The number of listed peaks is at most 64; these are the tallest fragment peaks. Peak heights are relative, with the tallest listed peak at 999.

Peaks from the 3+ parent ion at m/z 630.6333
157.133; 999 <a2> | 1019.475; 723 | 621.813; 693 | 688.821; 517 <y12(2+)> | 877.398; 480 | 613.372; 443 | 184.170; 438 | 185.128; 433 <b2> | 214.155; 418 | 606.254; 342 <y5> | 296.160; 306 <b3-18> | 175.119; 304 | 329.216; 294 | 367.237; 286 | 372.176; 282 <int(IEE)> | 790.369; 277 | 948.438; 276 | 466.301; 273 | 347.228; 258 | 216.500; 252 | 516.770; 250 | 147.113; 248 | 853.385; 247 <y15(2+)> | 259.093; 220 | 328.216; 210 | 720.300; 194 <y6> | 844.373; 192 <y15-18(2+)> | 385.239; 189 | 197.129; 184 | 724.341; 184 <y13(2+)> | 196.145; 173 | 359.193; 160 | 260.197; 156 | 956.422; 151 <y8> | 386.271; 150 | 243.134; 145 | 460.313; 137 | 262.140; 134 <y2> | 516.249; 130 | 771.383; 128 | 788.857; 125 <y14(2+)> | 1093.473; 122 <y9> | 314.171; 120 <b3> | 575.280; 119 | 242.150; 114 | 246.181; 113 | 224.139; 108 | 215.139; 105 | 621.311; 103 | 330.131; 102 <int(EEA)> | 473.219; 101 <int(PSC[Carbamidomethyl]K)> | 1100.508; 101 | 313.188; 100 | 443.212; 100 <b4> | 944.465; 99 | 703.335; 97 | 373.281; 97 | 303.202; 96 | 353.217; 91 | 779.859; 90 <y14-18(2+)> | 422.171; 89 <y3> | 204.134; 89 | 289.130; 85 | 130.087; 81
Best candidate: AIEEAPSVHHVNPSC[Carbamidomethyl]KD [very high]
Modifications: carbamidomethylation on C15
Mass error: +2.3 ppm
Explained intensity: 34%
Bonds covered: 10 of 16
Source protein: Prostaglandin E synthase 2 (Ptges2, Q8BWM0)
Protein's organism: Mus musculus
Precursor neutral mass: 1888.878 Da
Order taken from the database: A1-I2, P6-V8, H10-V11, P13-S14, K16-D17

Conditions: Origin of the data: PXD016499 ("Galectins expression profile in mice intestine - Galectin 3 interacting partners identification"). Organism(s): Mus musculus. Digestion protease: trypsin. Fragmentation used: HCD.